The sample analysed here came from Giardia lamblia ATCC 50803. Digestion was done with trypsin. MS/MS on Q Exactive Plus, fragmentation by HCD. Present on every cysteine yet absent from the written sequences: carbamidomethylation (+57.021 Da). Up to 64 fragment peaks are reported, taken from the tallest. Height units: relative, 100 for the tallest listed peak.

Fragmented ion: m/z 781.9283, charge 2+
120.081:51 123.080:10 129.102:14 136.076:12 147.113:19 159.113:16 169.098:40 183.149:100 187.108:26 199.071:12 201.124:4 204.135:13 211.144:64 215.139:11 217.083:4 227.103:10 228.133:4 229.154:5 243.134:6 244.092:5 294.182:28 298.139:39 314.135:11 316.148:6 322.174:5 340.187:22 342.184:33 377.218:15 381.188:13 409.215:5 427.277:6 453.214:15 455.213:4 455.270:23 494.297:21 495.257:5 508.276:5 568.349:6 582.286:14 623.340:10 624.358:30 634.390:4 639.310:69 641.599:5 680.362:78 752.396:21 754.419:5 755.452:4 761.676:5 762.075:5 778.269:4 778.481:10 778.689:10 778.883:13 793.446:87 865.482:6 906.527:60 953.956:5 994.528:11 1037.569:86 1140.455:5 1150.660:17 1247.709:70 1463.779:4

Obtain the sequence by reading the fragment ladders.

Charge 2+ and m/z 781.9283 put the neutral mass of the precursor at 1561.842 Da.

Beginning at water plus a proton (19.018), read the y ions from the C-terminus:
y1 147.113: +128.095 = K
y2 294.182: +147.069 = F
y4 494.297: +200.115 = a gap (could be L/I + S, or T + V, in either order)
y5 623.340: +129.043 = E
y6 680.362: +57.022 = G
y7 793.446: +113.084 = L/I
y8 906.527: +113.081 = L/I
y9 1037.569: +131.042 = M
y10 1150.660: +113.091 = L/I
y11 1247.709: +97.049 = P
y13 1463.779: +216.070 = a gap (could be D + T, or E + S, in either order)
Remainder from the last y ion to MH+: 99.07 = V

The b series is read from the N-terminus and starts from a proton (1.007):
b2 187.108: +186.101 = a gap (could be S + V, in either order)
b3 316.148: +129.040 = E

From b 187.108, y 1463.779 and the neutral mass: 87.03 = S

These steps get as far as VSEPLMLLGE[200.115 Da]FK, leaving the gaps open. L stands for leucine or isoleucine, which have the same mass.

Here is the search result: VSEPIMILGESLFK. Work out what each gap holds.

- SL: calculated 200.116, observed 200.115
Total: 1561.843 Da calculated, 1561.842 Da from the precursor.

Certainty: confident
Peaks accounted for: {"internal-PI-28": 183.149, "y7": 793.446, "y9": 1037.569, "y6": 680.362, "y11": 1247.709, "internal-PI": 211.144, "y8": 906.527, "immonium F": 120.081, "b2-18": 169.098, "b3-18": 298.139, "internal-PIM": 342.184, "y11^2+": 624.358, "y2": 294.182, "b2": 187.108, "internal-PIMI": 455.270, "internal-EPI": 340.187, "y4": 494.297, "b7-18": 752.396, "y1": 147.113, "y10": 1150.660, "a2": 159.113, "y1-18": 129.102, "internal-SE-18": 199.071, "internal-SEP": 314.135, "internal-EP": 227.103, "y5": 623.340, "b3": 316.148, "b8-18": 865.482, "b5-18": 508.276, "internal-EPI-18": 322.174, "y13": 1463.779, "internal-SL": 201.124, "internal-SE": 217.083}